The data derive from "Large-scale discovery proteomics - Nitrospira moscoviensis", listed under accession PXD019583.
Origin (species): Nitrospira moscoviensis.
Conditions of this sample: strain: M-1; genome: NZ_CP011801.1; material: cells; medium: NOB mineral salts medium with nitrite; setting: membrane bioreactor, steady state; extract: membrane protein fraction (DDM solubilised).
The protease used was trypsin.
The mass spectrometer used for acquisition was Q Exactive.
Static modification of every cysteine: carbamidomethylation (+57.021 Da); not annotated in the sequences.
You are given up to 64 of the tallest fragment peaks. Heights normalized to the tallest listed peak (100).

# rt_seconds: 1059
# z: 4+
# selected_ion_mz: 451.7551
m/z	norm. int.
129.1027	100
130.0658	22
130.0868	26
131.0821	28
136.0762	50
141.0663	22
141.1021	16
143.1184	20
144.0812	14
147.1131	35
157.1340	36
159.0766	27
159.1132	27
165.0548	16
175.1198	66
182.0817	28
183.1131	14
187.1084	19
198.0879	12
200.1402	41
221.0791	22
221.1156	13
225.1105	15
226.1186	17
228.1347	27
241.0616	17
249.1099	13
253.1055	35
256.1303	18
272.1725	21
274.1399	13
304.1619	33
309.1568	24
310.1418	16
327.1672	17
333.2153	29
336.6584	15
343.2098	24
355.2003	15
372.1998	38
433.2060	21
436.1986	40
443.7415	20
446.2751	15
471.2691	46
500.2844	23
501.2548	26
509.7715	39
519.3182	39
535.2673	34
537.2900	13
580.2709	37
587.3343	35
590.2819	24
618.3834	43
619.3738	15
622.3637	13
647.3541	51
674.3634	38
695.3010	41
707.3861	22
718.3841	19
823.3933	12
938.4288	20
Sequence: RLTEFKENPAVSVSVK 90%
Matched intensity: 25% | Bonds covered: 7 of 15 | Taxon: Nitrospira moscoviensis | Measured neutral mass: 1802.991 Da | Residues whose order the peaks leave open: R1-E4, K6-N8, P9-A10, S12-V13, S14-V15
Peak annotations:
- 129.1027: y1-18
- 130.0868: y1-17
- 147.1131: y1
- 333.2153: y3
- 443.7415: b7-18(2+)
- 500.2844: b4
- 501.2548: b8-17(2+)
- 509.7715: b8(2+)
- 519.3182: y5
- 618.3834: y6
- 647.3541: b5